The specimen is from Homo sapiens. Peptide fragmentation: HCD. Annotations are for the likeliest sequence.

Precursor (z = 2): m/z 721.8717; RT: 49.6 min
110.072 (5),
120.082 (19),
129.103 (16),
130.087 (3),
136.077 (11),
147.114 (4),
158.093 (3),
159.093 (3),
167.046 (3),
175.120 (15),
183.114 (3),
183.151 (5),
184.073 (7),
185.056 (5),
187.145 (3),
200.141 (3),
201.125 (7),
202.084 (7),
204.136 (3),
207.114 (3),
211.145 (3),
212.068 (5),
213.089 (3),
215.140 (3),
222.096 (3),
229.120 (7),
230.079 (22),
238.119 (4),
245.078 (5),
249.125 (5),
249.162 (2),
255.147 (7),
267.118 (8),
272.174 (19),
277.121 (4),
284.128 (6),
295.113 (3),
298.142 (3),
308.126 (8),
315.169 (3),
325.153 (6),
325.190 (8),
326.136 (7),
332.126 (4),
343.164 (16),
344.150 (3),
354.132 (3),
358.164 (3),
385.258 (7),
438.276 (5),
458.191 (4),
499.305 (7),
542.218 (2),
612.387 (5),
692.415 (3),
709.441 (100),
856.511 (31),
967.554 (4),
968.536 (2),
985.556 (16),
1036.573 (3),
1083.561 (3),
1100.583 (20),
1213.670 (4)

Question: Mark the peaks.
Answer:
mz,ion
175.120,y1
272.174,y2
385.258,y3
499.305,y4
612.387,y5
709.441,y6
856.511,y7
985.556,y8
1100.583,y9
1213.670,y10
230.079,b2
343.164,b3
458.191,b4
158.093,y1-17
255.147,y2-17
692.415,y6-17
968.536,y8-17
1083.561,y9-17
212.068,b2-18
325.153,b3-18
326.136,b3-17
202.084,a2
315.169,a3
183.151,internal PI-28
201.125,internal DL-28
211.145,internal PI
229.120,internal DL
245.078,internal DE
249.125,internal EF-28
277.121,internal EF
325.190,internal PIN
344.150,internal DLD
358.164,internal LDE
438.276,internal PINL
120.082,immonium F

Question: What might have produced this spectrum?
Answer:
* NDLDEFPINLPR | near certain

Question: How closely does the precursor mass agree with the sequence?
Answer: The calculated m/z equals 721.8673; accordingly, the error equals +6.0 ppm.

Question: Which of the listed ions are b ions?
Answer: b2, b3 and b4.

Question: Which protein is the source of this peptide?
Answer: Leucine-rich repeat transmembrane protein FLRT1 (FLRT1, Q9NZU1), residues 116 to 127.